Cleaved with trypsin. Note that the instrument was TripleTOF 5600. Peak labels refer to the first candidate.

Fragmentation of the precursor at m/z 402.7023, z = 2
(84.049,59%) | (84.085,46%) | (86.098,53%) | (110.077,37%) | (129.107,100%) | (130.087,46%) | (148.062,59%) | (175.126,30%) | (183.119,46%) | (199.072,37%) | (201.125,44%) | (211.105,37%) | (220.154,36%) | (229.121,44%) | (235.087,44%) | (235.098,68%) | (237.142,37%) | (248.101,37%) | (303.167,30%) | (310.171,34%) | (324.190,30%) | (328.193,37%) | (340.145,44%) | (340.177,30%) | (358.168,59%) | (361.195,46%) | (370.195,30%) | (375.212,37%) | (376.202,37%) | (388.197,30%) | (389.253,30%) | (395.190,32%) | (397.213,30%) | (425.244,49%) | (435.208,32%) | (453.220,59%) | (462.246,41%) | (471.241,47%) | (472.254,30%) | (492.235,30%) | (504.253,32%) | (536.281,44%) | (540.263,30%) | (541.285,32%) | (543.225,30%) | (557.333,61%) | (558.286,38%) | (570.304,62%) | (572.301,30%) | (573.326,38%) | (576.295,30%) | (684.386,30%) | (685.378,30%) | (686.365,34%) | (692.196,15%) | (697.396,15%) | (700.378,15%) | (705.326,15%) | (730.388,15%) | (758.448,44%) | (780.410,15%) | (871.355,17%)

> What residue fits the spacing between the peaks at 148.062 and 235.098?
The gap amounts to 87.036; the matching residue is serine (S) at residue mass 87.032.

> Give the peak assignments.
  148.062 y1 +E
  235.098 y2 +S
  576.295 y5 +ELV
  229.121 b2 +EV
  358.168 b3 +E
  471.241 b4 +L
  570.304 b5 +V
  558.286 y5-H2O
  211.105 b2-H2O
  340.145 b3-H2O
  201.125 a2
  86.098 imm L/I

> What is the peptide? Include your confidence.
- EVELVSE | 98%

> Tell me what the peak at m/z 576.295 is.
The ion y5 gives the peak at m/z 576.295; it corresponds to the last 5 residues (ELVSE), charge 1+.

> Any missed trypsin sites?
Missed cleavages: none.